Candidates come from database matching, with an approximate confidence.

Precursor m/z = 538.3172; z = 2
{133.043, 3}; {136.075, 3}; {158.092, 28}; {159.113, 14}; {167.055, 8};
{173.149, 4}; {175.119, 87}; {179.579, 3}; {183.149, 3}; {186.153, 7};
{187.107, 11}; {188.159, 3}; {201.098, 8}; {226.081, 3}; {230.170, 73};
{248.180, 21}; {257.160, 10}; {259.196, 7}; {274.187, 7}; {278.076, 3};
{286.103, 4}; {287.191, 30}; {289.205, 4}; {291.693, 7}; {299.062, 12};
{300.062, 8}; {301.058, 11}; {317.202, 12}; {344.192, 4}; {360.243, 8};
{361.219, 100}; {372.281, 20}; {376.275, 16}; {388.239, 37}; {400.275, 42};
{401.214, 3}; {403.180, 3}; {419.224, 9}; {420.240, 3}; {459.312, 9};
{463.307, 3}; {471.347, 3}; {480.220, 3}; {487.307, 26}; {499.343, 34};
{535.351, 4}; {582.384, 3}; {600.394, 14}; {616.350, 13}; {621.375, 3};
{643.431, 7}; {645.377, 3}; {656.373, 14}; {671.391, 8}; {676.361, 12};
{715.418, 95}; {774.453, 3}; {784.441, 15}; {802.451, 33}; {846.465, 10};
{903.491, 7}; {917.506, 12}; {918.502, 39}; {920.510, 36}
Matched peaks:
y1 +R 175.119
y2 +V 274.187
y3 +S 361.219
y6 +VTD 676.361
b1 +[TMT6plex]-G 287.191
b2 +I 400.275
b3 +V 499.343
b4 +T 600.394
b5 +D 715.418
b6 +S 802.451
y1-NH3 158.092
y2-NH3 257.160
y3-NH3 344.192
b4-H2O 582.384
b6-H2O 784.441
a1 259.196
a2 372.281
a3 471.347
a6 774.453
internal-SV-CO 159.113
internal-SV 187.107
internal-VTDS 403.180
tag ion 230.170
Candidates: {"[TMT6plex]-GIVTDSVR": 0.99}
Elemental formula: C43[13C]4H83N12[15N]O15; Monoisotopic mass: 1074.6236 Da; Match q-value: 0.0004; Species: Homo sapiens; Measured neutral mass: 1074.620 Da; Residues whose order the peaks leave open: none

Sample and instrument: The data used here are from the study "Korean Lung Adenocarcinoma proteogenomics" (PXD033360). This sample is of Homo sapiens origin. The sample: material: lung tissue; clinical group: never-smoker lung adenocarcinoma without EGFR or ALK alteration; extract: tryptic peptides, high-pH reversed-phase fraction, global proteome; fraction: 16. enzyme=trypsin. Data were collected with HCD fragmentation on Q Exactive.